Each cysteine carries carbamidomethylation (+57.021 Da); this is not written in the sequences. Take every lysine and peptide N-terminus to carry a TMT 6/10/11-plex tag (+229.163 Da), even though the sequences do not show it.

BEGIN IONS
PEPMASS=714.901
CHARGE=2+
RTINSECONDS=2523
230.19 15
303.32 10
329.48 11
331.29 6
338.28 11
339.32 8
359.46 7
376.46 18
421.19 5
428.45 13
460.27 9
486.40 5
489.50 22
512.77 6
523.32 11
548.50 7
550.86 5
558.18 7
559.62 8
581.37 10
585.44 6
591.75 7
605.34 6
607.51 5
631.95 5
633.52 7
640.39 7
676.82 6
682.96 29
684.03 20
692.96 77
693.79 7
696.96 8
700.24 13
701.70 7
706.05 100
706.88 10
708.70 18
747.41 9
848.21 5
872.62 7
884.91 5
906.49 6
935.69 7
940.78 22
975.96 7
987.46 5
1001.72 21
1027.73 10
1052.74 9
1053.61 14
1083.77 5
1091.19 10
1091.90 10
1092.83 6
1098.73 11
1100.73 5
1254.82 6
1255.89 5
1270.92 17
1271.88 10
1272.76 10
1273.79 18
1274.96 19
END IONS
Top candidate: TYSTEELK, almost certain
Mods: only the fixed ones | Formula: C58[13C]8H107N11[15N]2O21 | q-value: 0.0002 | Species: Mus musculus | Measured neutral mass: 1427.787 Da
Peak annotations: parent-H2O 2+ 706.05; y2 489.50; y1 376.46; b7 1053.61; y7 1098.73; a1 303.32; b3 581.37; y1-NH3 359.46; y6 935.69; b1 331.29

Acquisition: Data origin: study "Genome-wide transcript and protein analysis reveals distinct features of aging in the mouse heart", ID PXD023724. Sample from Mus musculus. Sample conditions: strain: Diversity Outbred; material: heart; mixed in run: 10 mice of ages 6, 12 and 18 months, both sexes. The peptides come from proteins digested with trypsin. Acquisition: CID on Orbitrap Fusion. The fragment scans are low resolution (about ±0.5 m/z).